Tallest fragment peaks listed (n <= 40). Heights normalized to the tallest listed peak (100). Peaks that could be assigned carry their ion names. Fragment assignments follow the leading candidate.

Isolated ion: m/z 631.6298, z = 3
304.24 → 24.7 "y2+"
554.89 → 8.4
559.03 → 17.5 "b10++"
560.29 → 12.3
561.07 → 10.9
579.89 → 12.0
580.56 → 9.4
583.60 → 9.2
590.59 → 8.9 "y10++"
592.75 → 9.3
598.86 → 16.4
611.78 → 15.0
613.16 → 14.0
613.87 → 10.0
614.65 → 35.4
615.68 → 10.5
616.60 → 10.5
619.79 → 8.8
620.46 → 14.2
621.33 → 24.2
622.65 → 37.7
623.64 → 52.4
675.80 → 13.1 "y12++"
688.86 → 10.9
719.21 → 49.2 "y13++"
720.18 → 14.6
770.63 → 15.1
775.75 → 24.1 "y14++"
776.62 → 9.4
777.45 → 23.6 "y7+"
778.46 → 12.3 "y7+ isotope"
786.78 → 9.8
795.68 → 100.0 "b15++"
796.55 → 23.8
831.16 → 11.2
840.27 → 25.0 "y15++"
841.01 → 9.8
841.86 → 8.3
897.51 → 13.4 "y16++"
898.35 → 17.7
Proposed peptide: VDELSAVHHQPSSSDER
Estimated confidence: 99%
Alternatives: none close
Chemical formula: C77H121N25O31
Intensity explained: 41%
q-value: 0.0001

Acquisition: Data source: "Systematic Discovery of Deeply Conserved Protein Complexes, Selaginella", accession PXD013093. Derived from Selaginella moellendorffii. Protease used: trypsin. Run on Orbitrap Fusion Lumos. Fragment tolerance: 0.5 m/z.